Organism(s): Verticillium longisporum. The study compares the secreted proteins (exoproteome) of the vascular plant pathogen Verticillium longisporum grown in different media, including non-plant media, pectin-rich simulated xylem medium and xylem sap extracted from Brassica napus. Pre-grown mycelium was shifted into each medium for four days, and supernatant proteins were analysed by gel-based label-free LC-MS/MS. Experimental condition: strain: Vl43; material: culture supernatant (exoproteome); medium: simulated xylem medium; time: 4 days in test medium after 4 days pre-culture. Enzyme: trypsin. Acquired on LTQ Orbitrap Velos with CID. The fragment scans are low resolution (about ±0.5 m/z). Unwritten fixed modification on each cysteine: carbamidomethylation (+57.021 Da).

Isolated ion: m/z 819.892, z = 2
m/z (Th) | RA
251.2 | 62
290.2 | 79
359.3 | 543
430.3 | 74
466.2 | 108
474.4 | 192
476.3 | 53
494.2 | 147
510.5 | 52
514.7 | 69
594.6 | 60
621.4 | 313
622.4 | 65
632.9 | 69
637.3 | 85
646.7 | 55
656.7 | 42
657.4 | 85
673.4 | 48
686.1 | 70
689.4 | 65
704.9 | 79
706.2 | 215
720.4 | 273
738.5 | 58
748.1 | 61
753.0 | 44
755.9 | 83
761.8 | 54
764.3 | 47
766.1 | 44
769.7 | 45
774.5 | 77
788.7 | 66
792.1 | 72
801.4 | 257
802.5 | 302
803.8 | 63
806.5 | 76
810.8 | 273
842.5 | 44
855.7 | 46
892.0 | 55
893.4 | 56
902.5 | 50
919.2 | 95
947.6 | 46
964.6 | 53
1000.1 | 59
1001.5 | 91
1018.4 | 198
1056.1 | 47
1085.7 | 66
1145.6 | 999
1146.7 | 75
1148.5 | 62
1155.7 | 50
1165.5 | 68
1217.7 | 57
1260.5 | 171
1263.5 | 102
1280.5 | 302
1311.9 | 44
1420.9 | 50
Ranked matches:
  YSGAN(deam)PTNLVFDPSR 99%
PTMs: deamidation on N5
Calculated monoisotopic mass: 1637.7686 Da
Share of listed intensity explained: 62%
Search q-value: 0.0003
Assigned peaks: 251.2 = b2, 290.2 = b3-H2O, 359.3 = y3, 466.2 = a5, 474.4 = y4 or y8++, 476.3 = b5-H2O, 494.2 = b5, 621.4 = y5, 622.4 = y5 iso1, 657.4 = y12-H2O++, 720.4 = y6, 738.5 = y14++, 806.5 = b8, 810.8 = precursor-H2O++, 902.5 = b9-NH3, 919.2 = b9, 947.6 = y8, 1001.5 = b10-NH3, 1018.4 = b10, 1145.6 = y10, 1146.7 = y10 iso1, 1148.5 = b11-NH3, 1165.5 = b11, 1260.5 = y11, 1263.5 = b12-NH3, 1280.5 = b12